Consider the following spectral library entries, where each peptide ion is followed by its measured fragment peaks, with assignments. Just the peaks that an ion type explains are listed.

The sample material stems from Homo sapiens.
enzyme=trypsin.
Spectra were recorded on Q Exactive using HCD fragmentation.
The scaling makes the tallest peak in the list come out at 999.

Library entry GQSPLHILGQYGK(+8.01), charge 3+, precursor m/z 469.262
	101.072 149 = Q immonium
	110.072 797 = H immonium
	136.076 999 = Y immonium
	137.117 478 = y1-H2O
	155.127 300 = y1
	157.098 168 = int(SP-CO)
	169.061 491 = b2-NH3
	185.092 100 = int(SP)
	186.088 485 = b2
	194.138 98 = y2-H2O
	199.181 199 = int(IL-CO)
	212.148 225 = y2
	223.155 98 = int(LH-CO)
	227.175 93 = int(IL)
	251.150 113 = int(LH)
	310.659 62 = b6(2+)
	375.211 135 = y3
	435.237 212 = int(SPLH)
	462.262 298 = y8(2+)
	560.292 514 = y5
	567.331 111 = y10(2+)
	610.845 317 = y11(2+)
	673.370 389 = y6
	786.449 204 = y7
	923.506 169 = y8
Chance of being right: 0.99

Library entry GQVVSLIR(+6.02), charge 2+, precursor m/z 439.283
	101.072 13 = Q immonium
	158.093 42 = a2
	164.113 22 = y1-NH3
	169.061 379 = b2-NH3
	171.150 75 = int(VV-CO)
	173.129 14 = int(SL-CO)
	181.139 169 = y1
	183.113 45 = int(SL-H2O)
	186.088 999 = b2
	187.107 18 = int(VS)
	199.144 39 = int(VV)
	201.124 19 = int(SL)
	257.163 10 = a3
	268.130 47 = b3-NH3
	268.166 15 = int(VVS-H2O)
	277.197 73 = y2-NH3
	282.182 25 = int(VSL-H2O)
	285.156 168 = b3
	286.179 12 = int(VVS)
	294.224 45 = y2
	300.191 16 = int(VSL)
	314.207 11 = int(SLI)
	399.258 10 = int(VVSL)
	401.768 19 = y7-H2O(2+)
	407.308 62 = y3
	477.312 13 = y4-NH3
	494.340 524 = y4
	575.399 23 = y5-H2O
	576.385 16 = y5-NH3
	593.409 760 = y5
	675.453 13 = y6-NH3
	692.477 803 = y6
Chance of being right: 0.99

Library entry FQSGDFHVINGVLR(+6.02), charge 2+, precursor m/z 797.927
	110.072 359 = H immonium
	120.081 999 = F immonium
	181.140 330 = y1
	216.098 123 = int(QS)
	259.108 166 = b2-NH3
	276.135 445 = b2
	457.288 132 = y8(2+)
	564.356 320 = y5
	616.845 142 = y11(2+)
	660.358 562 = y12(2+)
	677.440 763 = y6
	715.384 219 = y13-H2O(2+)
	715.872 524 = y13-NH3(2+)
	776.508 897 = y7
	819.342 166 = b7
	913.578 712 = y8
	918.405 204 = b8
	1060.625 254 = y9
	1175.646 211 = y10
	1319.727 708 = y12
Chance of being right: 0.99

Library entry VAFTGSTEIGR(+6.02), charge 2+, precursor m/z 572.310
	120.081 999 = F immonium
	143.118 291 = a2
	171.113 372 = b2
	181.140 177 = y1
	221.130 204 = y2-NH3
	238.161 92 = y2
	249.124 189 = int(FT)
	318.183 54 = b3
	351.246 76 = y3
	478.252 91 = y9-H2O(2+)
	480.287 71 = y4
	513.772 62 = y10-H2O(2+)
	581.333 115 = y5
	668.364 161 = y6
	725.389 734 = y7
	808.423 68 = y8-H2O
	826.439 628 = y8
	973.505 336 = y9
	1044.532 167 = y10
Chance of being right: 0.99